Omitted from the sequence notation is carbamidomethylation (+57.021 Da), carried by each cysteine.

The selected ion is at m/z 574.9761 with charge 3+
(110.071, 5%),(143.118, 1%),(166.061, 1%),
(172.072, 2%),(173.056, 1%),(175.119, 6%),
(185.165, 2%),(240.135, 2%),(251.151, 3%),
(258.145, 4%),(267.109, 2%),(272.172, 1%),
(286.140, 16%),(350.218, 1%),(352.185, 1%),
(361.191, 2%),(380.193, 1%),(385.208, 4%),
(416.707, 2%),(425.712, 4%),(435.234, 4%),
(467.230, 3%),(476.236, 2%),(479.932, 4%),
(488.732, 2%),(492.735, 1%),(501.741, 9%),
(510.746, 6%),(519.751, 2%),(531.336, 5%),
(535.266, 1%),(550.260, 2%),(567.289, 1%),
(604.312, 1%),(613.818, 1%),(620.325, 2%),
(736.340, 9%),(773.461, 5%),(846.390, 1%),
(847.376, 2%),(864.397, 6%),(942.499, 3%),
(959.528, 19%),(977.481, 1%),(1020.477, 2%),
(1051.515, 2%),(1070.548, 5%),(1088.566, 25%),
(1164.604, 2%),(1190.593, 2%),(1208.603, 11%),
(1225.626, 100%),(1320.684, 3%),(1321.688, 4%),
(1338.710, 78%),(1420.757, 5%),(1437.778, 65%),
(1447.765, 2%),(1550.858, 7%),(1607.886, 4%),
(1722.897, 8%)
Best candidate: DGIVIHEGELESLRR 99%
Explained intensity: 80%
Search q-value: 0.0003
Neutral mass: 1721.906 Da
Order taken from the database: G8-E9, L10-E11, S12-R14
Peak assignments:
(110.071, 5%) imm(H),(143.118, 1%) ?,(166.061, 1%) ?,
(172.072, 2%) ?,(173.056, 1%) b2,(175.119, 6%) y1,
(185.165, 2%) ?,(240.135, 2%) ?,(251.151, 3%) internal-IH,
(258.145, 4%) a3,(267.109, 2%) internal-HE,(272.172, 1%) ?,
(286.140, 16%) b3,(350.218, 1%) internal-VIH,(352.185, 1%) ?,
(361.191, 2%) ?,(380.193, 1%) internal-IHE,(385.208, 4%) b4,
(416.707, 2%) ?,(425.712, 4%) ?,(435.234, 4%) ?,
(467.230, 3%) ?,(476.236, 2%) ?,(479.932, 4%) y12+++,
(488.732, 2%) ?,(492.735, 1%) ?,(501.741, 9%) ?,
(510.746, 6%) ?,(519.751, 2%) ?,(531.336, 5%) y4,
(535.266, 1%) ?,(550.260, 2%) ?,(567.289, 1%) ?,
(604.312, 1%) y10-H2O++,(613.818, 1%) ?,(620.325, 2%) ?,
(736.340, 9%) ?,(773.461, 5%) y6,(846.390, 1%) ?,
(847.376, 2%) ?,(864.397, 6%) ?,(942.499, 3%) y8-NH3,
(959.528, 19%) y8,(977.481, 1%) ?,(1020.477, 2%) ?,
(1051.515, 2%) ?,(1070.548, 5%) y9-H2O,(1088.566, 25%) y9,
(1164.604, 2%) ?,(1190.593, 2%) ?,(1208.603, 11%) y10-NH3,
(1225.626, 100%) y10,(1320.684, 3%) ?,(1321.688, 4%) y11-NH3,
(1338.710, 78%) y11,(1420.757, 5%) y12-NH3,(1437.778, 65%) y12,
(1447.765, 2%) ?,(1550.858, 7%) y13,(1607.886, 4%) y14,
(1722.897, 8%) ?

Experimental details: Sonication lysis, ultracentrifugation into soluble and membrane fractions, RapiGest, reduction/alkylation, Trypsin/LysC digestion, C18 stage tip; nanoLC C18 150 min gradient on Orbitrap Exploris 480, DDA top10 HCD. The enzyme used for digestion was trypsin. Instrument = Orbitrap Exploris 480.